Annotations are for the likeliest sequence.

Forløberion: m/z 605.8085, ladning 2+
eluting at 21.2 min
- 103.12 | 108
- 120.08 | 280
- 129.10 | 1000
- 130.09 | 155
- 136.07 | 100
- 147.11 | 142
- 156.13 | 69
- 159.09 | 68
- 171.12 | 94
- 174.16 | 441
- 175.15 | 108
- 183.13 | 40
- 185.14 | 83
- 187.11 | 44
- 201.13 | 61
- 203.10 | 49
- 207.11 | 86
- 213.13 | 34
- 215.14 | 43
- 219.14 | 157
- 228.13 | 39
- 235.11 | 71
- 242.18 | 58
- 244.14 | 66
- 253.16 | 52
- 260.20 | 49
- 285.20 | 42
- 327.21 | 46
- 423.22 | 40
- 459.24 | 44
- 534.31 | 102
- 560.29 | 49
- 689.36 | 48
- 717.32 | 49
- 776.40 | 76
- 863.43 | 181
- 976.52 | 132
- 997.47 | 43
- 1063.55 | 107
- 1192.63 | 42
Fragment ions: 120.08 is Imm-F; 129.10 is y1-H2O+; 130.09 is y1-NH3+; 136.07 is Imm-Y; 235.11 is b2+; 260.20 is y2+; 423.22 is y7-H2O++; 776.40 is y6+; 863.43 is y7+; 976.52 is y8+; 1063.55 is y9+
Rank 1: FSISSHYQ[+0.9840]LK, 95%
Modifications: deamidation on Q8 | Elemental formula: C56H83N13O17 | Mass error: -0.4 ppm | Share of listed intensity explained: 49% | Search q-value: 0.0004 | Stretches of unproven order: S5-Q8, L9-K10

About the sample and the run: Protease used: trypsin.